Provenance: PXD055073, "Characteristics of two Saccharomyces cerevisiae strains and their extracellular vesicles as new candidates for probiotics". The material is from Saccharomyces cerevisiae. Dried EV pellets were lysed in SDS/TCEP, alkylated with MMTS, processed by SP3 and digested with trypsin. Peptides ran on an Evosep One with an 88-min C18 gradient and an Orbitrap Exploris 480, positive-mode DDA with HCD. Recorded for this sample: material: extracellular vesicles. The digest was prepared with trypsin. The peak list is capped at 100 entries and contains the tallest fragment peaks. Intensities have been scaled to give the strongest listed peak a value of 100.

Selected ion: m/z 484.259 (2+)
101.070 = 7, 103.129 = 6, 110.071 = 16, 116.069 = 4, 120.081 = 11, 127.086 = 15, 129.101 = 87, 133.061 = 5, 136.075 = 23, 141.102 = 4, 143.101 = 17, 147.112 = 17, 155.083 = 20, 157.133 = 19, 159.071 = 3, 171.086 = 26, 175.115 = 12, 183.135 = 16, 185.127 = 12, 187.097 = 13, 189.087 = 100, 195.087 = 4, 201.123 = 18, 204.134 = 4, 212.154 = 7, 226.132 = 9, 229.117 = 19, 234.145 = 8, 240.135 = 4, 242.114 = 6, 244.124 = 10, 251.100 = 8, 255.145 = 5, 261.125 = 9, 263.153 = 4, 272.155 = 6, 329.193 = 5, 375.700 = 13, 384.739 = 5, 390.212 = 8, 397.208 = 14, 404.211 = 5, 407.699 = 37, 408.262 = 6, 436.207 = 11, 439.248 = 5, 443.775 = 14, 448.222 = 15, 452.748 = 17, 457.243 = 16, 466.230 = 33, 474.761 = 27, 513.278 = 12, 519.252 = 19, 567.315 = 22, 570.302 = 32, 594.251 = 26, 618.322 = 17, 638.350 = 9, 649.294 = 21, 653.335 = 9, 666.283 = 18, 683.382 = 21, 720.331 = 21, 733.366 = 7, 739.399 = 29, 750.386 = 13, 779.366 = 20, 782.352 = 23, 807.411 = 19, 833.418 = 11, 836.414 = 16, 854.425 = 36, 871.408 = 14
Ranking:
  IDTAGLYSK 99%
Mods: none
Chemical formula: C43H70N10O15
Calculated mass: 966.5022 Da
Matched intensity: 25%
Bond coverage: 7 of 8
Measured neutral mass: 966.503 Da
Residues the ladder does not order: G5-L6
Identified fragments: y(1)+ +K at 147.112 | y(2)+ +S at 234.145 | y(3)+ +Y at 397.208 | y(5)+ +GL at 567.315 | y(6)+ +A at 638.350 | y(7)+ +T at 739.399 | y(8)+ +D at 854.425 | b(2)+ +ID at 229.117 | y(1)-H2O+ at 129.101 | y(8)-H2O+ at 836.414 | a(2)+ at 201.123 | Y immonium at 136.075